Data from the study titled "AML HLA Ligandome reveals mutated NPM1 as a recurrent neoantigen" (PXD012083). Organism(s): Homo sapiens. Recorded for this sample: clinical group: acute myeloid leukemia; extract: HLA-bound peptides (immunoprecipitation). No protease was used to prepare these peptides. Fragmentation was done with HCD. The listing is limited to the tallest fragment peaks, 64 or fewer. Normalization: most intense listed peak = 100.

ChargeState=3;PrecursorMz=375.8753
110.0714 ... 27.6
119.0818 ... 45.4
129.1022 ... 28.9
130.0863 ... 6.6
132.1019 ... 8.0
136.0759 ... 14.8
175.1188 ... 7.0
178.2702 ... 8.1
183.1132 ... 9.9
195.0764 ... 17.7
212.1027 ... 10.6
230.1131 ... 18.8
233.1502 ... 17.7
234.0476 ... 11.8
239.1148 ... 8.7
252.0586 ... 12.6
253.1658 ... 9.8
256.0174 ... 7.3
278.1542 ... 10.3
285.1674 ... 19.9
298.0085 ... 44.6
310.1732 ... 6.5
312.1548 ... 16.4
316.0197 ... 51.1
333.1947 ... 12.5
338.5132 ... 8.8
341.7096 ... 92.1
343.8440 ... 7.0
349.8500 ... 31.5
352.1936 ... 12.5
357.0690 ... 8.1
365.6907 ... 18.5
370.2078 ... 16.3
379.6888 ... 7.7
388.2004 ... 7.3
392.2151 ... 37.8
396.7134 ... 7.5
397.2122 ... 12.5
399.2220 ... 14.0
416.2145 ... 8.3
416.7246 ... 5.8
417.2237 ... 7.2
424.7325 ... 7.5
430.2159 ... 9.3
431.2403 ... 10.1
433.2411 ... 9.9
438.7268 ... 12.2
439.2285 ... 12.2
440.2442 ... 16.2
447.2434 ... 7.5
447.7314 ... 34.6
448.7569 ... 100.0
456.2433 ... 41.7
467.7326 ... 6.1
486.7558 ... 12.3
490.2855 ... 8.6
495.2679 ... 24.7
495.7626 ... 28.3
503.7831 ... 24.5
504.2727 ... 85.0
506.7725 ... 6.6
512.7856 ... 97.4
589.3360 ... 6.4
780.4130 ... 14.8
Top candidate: TQVDRRHTL
Est. probability: 0.99
Modified residues: none
Chemical formula: C46H80N18O15
Monoisotopic mass: 1124.6051 Da
Mass error: -0.9 ppm
Matched intensity: 48%
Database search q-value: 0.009
Protein's organism: Homo sapiens
Measured neutral mass: 1124.604 Da
Order not fixed by the main ion series: none
Labelled peaks: 448.7569: y7++; 512.7856: y8++; 341.7096: y5++; 504.2727: y8-NH3++; 110.0714: imm(H); 503.7831: y8-H2O++; 230.1131: b2+; 233.1502: y2+; 312.1548: b3-NH3+; 370.2078: y3+; 440.2442: y7-NH3++; 780.4130: y6-NH3+; 399.2220: y6++; 333.1947: y5-NH3++; 352.1936: y3-H2O+; 439.2285: b7-NH3++ iso1; 438.7268: b7-NH3++; 212.1027: b2-H2O+; 239.1148: internal HT; 132.1019: y1+; 447.2434: b7++